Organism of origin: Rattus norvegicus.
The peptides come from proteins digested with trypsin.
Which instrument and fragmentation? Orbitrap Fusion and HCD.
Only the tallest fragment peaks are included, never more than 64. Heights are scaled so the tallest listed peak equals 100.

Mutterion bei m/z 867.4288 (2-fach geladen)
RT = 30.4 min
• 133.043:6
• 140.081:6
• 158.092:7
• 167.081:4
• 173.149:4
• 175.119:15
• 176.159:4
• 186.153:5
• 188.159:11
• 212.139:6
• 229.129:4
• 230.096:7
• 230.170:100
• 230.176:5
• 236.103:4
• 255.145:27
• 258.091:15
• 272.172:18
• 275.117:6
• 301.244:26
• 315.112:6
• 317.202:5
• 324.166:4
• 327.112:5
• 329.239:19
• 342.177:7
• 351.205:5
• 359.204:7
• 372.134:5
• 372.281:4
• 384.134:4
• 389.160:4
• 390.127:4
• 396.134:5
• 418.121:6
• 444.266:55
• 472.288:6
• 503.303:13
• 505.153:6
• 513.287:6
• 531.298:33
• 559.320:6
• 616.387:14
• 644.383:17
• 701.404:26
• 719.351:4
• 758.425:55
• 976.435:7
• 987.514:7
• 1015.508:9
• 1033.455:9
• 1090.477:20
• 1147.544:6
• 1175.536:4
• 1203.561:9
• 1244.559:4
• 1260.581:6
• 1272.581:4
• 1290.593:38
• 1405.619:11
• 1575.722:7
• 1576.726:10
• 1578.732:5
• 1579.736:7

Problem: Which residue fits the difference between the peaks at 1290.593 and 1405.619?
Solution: The interval measures 115.026 and matches aspartate (D), residue mass 115.027.

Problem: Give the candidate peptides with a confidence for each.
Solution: (tmt)-VDSLGGPC(cam)C(cam)SLSPR 99%

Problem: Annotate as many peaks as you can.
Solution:
cleaved tag 230.17
b2 444.27
b6 758.43
y12 1290.59
b3 531.30
y2-NH3 255.15
b5 701.40
a1 301.24
y10 1090.48
b1 329.24
y2 272.17
b4 644.38
y1 175.12
int PC(cam) 258.09
a4 616.39
a3 503.30
y13 1405.62
y9 1033.46
y11 1203.56
b8 1015.51
y3 359.20
y1-NH3 158.09
int PC(cam)-CO 230.10
a8 987.51
y8 976.44
y3-NH3 342.18
int PC(cam)C(cam)S 505.15
y4 472.29
int GPC(cam) 315.11
b3-H2O 513.29
int PC(cam)C(cam) 418.12
imm C(cam) 133.04
a9 1147.54
y5 559.32
int GGPC(cam) 372.13
y6 719.35
b10-H2O 1244.56
y12-H2O 1272.58
b9 1175.54

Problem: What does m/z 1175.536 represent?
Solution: The ion b9 accounts for m/z 1175.536: the first 9 residues (VDSLGGPCC), charge 1+.

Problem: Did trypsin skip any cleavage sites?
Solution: Count: 0.

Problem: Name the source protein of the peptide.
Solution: Similar to FLJ00414 protein (Predicted), isoform CRA_b (RGD1304675_predicted, A6IUN1), residues 247 to 260 (other genes whose proteins hold it: 1).